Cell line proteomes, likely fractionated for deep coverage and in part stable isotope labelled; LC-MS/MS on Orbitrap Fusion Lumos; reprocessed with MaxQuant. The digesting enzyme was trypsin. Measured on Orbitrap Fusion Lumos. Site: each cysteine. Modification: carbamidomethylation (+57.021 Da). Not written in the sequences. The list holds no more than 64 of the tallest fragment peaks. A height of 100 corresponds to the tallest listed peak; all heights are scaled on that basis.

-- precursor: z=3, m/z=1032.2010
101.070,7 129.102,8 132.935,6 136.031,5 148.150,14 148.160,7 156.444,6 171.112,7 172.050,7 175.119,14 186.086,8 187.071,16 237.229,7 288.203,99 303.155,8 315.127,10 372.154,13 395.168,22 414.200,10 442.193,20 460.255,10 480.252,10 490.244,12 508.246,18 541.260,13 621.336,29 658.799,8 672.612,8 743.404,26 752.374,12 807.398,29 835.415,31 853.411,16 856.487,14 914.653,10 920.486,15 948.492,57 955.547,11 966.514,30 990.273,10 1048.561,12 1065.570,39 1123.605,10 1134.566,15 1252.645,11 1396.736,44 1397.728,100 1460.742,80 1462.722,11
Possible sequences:
1. EQHLLMTLVGEQGVVPTQDVLSM[Oxidation]LGDIR (prob. 99%)
Elemental formula: C133H224N36O44S2
Precursor mass error: -0.9 ppm
Matched intensity: 75%
Bonds covered: 14 of 27
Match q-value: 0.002
Precursor neutral mass: 3093.581 Da
Stretches of unproven order: E1-H3, G10-V15, P16-Q18, D19-V20, S22-L24, G25-D26
Peaks accounted for:
288.203: y2
1460.742: y13
948.492: b8-18
1396.736: y13-64
1065.570: b9
835.415: b7-18
966.514: b8
807.398: y7
621.336: b5
743.404: y7-64
395.168: b3
442.193: internal PTQD
508.246: b4
187.071: internal GE
853.411: b7
920.486: y8
1134.566: y10
856.487: y8-64
175.119: y1
541.260: internal PTQDV
372.154: internal GEQG
752.374: b6
490.244: b4-18
1048.561: b9-17
1252.645: b23-18(2+)
414.200: internal VGEQ
460.255: y4
315.127: internal GEQ
186.086: internal QG
101.070: imm Q
171.112: internal LG